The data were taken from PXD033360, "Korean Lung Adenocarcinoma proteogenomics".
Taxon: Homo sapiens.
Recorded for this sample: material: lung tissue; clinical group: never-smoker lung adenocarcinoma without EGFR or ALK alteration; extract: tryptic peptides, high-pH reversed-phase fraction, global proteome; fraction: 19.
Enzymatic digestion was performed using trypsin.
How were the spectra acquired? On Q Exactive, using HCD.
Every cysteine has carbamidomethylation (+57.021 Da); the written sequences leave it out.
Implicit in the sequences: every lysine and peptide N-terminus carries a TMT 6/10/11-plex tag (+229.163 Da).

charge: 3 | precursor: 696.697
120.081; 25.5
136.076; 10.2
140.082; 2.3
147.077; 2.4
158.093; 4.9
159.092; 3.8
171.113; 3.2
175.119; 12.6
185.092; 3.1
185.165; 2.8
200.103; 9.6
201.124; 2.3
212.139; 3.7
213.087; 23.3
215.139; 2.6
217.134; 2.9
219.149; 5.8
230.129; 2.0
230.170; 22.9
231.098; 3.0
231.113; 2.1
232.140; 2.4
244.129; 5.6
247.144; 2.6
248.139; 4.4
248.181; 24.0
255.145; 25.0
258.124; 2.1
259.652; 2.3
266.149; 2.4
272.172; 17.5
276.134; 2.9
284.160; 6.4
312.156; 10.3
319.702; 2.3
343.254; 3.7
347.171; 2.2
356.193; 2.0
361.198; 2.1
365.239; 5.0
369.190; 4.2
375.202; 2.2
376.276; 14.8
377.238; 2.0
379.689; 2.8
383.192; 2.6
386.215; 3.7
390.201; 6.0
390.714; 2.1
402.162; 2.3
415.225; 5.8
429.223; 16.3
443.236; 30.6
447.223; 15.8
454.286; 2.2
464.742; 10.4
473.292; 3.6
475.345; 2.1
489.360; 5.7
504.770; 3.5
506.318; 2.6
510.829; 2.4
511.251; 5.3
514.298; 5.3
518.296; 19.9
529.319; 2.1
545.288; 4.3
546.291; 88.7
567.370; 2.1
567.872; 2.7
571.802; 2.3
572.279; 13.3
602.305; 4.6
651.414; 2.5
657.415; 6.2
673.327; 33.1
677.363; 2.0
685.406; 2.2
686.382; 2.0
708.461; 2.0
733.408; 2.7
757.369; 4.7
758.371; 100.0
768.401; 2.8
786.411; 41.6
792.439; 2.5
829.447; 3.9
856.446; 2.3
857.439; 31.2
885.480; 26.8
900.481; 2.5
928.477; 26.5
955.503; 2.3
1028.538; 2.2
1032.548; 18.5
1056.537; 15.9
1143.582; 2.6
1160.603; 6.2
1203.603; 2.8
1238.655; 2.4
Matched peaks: 758.371: b5 | 546.291: b3 | 786.411: y7 | 673.327: y6 | 857.439: b6 | 443.236: y4 | 885.480: y8 | 928.477: b7 | 120.081: imm. F | 255.145: y2-NH3 | 213.087: PD internal | 230.170: cleaved tag | 518.296: a3 | 1032.548: y9 | 272.172: y2 | 1056.537: b8 | 447.223: b2 | 572.279: y5 | 175.119: y1 | 312.156: VPD internal | 200.103: AQ internal | 1160.603: y10 | 390.201: b1 | 219.149: FV-CO internal | 511.251: PDVAQ internal | 158.093: y1-NH3 | 248.139: QF-CO internal | 369.190: y3-NH3 | 829.447: a6 | 386.215: y3 | 171.113: VA internal | 185.092: PD-CO internal | 231.098: TE internal | 276.134: QF internal | 1203.603: b9 | 768.401: y7-H2O | 247.144: FV internal | 215.139: LT internal | 383.192: PDVA internal | 1143.582: y10-NH3 | 900.481: a7 | 571.802: y10-H2O++ | 402.162: TEGN internal | 347.171: AQF internal | 375.202: QFV internal | 1028.538: a8
Best candidate: CGVPDVAQFVLTEGNPR (confidence 99%)
Modified residues: only the fixed ones | Calculated mass: 2087.0673 Da | Intensity explained: 75% | Bond coverage: 15 of 16 | Protein: Interstitial collagenase (MMP1, P03956) | Measured neutral mass: 2087.069 Da